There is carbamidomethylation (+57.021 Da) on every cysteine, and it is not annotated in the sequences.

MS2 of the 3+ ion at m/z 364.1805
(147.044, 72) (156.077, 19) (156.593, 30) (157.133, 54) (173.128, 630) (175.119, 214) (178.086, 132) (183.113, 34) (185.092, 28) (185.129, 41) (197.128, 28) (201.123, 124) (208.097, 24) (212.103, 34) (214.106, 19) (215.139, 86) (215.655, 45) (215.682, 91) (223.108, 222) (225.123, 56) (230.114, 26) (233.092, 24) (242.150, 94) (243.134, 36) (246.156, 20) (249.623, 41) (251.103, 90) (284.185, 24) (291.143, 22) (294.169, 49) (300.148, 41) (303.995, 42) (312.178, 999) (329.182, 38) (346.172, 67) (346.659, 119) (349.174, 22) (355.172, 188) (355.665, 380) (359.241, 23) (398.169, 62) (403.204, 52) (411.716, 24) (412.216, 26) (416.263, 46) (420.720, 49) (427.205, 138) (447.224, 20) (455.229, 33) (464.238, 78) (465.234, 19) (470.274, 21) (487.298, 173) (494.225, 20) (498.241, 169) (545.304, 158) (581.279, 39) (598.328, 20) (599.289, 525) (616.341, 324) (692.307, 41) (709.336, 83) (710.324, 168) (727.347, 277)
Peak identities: 175.12 [y1+ +R], 312.18 [y2+ +H], 156.59 [y2++], 427.21 [y3+ +D], 214.11 [y3++], 498.24 [y4+ +A], 249.62 [y4++], 599.29 [y5+ +T], 300.15 [y5++], 727.35 [y6+ +Q], 420.72 [y7++ +L], 464.24 [y8++ +S], 251.10 [b2+ +YS], 294.17 [y2-H2O+], 581.28 [y5-H2O+], 291.14 [y5-H2O++], 709.34 [y6-H2O+], 710.32 [y6-NH3+], 355.17 [y6-H2O++], 355.67 [y6-NH3++], 411.72 [y7-H2O++], 455.23 [y8-H2O++], 233.09 [b2-H2O+], 346.17 [b3-H2O+], 223.11 [a2+], 173.13 [int(SL-CO)], 183.11 [int(SL-H2O)], 201.12 [int(SL)], 212.10 [int(QT-H2O)], 230.11 [int(QT)], 242.15 [int(LQ)], 329.18 [int(SLQ)]
Candidate peptides:
  YSLQTADHR [firm, 99%]
PTMs: none
Molecular formula: C46H71N15O16
Precursor error: -0.6 ppm
Intensity explained: 72%
Cleavages seen: 8 of 8
Source protein: Fascin (FSCN1, Q3MHK9)
Residues: 186-194
Measured neutral mass: 1089.520 Da

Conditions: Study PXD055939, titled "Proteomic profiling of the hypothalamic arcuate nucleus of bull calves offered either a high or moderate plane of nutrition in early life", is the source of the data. The sample was prepared from Bos taurus. Recorded for this sample: material: hypothalamic arcuate nucleus. Digested with trypsin. The spectra come from Q Exactive HF, and fragmentation was by HCD.